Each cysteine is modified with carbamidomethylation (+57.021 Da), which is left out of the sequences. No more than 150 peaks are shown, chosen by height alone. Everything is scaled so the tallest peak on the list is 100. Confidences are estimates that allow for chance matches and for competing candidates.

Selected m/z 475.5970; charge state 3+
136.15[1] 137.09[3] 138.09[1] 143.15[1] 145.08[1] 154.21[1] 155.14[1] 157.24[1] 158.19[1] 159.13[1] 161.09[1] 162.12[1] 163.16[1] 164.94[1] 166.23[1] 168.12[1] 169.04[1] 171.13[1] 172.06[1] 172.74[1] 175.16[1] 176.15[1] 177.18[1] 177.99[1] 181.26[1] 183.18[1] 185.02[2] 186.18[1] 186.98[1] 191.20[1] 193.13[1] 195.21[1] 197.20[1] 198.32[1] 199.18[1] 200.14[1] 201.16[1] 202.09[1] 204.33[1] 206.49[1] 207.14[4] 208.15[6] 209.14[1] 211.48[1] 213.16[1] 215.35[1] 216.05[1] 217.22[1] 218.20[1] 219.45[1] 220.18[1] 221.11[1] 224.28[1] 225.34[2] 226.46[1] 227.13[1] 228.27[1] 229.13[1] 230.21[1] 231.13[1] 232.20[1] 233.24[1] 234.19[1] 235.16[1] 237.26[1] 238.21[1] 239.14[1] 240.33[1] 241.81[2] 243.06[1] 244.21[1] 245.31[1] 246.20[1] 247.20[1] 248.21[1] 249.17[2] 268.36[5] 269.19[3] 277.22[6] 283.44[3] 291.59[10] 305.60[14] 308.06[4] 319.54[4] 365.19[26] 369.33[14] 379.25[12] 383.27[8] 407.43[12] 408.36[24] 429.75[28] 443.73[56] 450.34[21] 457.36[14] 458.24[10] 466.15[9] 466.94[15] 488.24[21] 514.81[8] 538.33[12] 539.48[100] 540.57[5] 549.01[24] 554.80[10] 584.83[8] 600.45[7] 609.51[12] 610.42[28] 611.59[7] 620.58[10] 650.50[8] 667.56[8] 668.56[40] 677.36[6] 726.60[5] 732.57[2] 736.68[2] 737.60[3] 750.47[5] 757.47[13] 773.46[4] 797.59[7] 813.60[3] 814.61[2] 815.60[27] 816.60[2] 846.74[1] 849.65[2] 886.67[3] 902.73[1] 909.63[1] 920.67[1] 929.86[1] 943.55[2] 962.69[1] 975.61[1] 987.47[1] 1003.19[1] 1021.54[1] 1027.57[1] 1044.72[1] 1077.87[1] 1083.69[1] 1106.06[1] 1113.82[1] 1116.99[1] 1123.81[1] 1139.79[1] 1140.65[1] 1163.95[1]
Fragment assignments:
y(2) +LK(+8.01)	268.36
y(3) +T	369.33
y(5) +GI	539.48
y(6) +E	668.56
y(7) +F	815.60
y(7)²⁺	408.36
y(8)²⁺ +C	488.24
y(10)²⁺ +EL	609.51
y(11)²⁺ +K(+8.01)	677.36
b(2) +AK(+8.01)	208.15
b(4) +EL	450.34
b(5) +C	610.42
b(5)²⁺	305.60
b(6) +F	757.47
b(6)²⁺	379.25
b(7)²⁺ +E	443.73
b(8) +G	943.55
y(6)-H2O	650.50
y(7)-H2O	797.59
y(10)-H2O²⁺	600.45
y(5)+i	540.57
b(5)+i	611.59
y(7)+i	816.60
Call: AK(+8.01)ELCFEGITLK(+8.01)
Match probability: 99%
Next best: -
Mods: a heavy SILAC label on K2 and a heavy SILAC label on K12; Formula: C51[13C]12H105N11[15N]4O19S; Theoretical neutral mass: 1423.7716 Da; Mass error: -1.7 ppm; Explained intensity: 58%; Backbone bonds with an ion: 9 of 11; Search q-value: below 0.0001; Species: Staphylococcus aureus; Stretches of unproven order: E3-L4, L11-K12

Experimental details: This sample is of Staphylococcus aureus subsp. aureus str. Newman origin. The sample: strain: Newman; material: cells; medium: chemically defined medium without methionine; treatment: methionine addition after methionine deprivation; dose: 10 mM methionine. The proteins had been digested by trypsin. Expect fragment mass errors of up to 0.5 m/z.